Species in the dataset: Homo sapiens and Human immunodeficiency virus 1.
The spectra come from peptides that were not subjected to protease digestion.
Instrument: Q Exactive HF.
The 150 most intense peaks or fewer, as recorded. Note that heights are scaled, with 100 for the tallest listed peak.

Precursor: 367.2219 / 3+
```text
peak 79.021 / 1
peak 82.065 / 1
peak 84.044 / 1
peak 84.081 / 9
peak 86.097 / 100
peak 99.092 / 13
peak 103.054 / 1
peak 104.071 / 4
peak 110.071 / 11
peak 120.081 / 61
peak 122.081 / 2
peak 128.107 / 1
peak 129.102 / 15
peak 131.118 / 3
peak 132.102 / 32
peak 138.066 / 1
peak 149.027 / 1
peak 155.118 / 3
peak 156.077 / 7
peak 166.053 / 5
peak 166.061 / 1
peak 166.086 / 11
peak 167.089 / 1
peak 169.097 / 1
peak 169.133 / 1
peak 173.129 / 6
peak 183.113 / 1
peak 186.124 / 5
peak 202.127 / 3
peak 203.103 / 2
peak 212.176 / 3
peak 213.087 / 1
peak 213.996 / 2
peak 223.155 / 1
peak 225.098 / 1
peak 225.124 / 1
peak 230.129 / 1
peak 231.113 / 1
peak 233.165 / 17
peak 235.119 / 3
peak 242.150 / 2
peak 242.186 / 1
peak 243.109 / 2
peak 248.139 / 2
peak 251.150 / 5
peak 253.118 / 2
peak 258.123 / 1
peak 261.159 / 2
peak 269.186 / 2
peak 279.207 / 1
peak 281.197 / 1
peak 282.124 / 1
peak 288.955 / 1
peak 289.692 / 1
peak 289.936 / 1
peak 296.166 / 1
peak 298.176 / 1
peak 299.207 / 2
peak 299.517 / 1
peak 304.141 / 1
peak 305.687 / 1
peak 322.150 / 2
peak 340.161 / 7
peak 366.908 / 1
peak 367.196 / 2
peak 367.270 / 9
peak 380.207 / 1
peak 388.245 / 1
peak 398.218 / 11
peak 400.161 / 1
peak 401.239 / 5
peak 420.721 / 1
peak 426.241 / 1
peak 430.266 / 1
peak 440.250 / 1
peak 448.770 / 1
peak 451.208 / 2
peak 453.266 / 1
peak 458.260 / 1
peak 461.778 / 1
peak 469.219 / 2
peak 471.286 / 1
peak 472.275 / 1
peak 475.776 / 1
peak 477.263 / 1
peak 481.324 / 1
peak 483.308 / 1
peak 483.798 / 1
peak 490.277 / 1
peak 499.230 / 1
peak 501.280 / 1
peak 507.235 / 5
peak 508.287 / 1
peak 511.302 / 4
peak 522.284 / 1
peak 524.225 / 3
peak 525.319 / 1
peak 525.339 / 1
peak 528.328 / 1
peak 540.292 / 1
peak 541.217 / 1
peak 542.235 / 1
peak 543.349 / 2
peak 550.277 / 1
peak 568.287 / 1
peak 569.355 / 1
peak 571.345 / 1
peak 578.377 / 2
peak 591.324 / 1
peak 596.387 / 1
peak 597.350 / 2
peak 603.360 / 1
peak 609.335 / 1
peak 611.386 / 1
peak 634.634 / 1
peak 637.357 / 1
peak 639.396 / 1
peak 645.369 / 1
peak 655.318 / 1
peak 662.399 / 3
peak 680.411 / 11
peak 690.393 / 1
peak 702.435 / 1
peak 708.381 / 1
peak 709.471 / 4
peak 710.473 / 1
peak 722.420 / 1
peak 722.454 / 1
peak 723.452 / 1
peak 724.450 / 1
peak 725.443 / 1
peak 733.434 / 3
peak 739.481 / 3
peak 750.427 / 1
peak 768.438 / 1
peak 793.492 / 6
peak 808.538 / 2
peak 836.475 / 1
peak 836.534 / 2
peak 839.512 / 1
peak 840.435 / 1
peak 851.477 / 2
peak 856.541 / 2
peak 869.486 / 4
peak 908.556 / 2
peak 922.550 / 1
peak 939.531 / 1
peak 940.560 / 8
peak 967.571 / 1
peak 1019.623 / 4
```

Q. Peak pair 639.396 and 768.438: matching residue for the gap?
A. The gap amounts to 129.042; the matching residue is glutamate (E) at residue mass 129.043.

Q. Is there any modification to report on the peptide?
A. No modifications to list.

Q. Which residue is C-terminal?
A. Leucine or isoleucine, L/I.

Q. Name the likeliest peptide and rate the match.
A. FLHIKETVL
Confidence: 0.99

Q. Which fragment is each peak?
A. E-H2O immonium = 84.04; K-NH3 immonium = 84.08; L/I immonium = 86.10; H immonium = 110.07; F immonium = 120.08; y(1) = 132.10; int LH-CO = 223.16; a(2) = 233.17; int IK = 242.19; int LH = 251.15; b(2) = 261.16; b(3)-H2O = 380.21; b(3) = 398.22; b(7)-H2O 2+ = 426.24; int KETV = 458.26; int IKET = 472.28; b(8)-H2O 2+ = 475.78; a(4) = 483.31; int HIKE = 508.29; b(4) = 511.30; y(5)-H2O = 571.35; b(5) = 639.40; y(6) = 702.44; b(6)-H2O = 750.43; b(6) = 768.44; b(7)-H2O = 851.48; b(7) = 869.49

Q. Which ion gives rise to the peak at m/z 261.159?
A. m/z 261.159 = b(2); the first 2 residues (FL), charge 1+.

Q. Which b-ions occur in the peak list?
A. b2, b3, b4, b5, b6 and b7.

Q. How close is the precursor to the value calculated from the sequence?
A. m/z calculated: 367.2219. Resulting error: +0.1 ppm.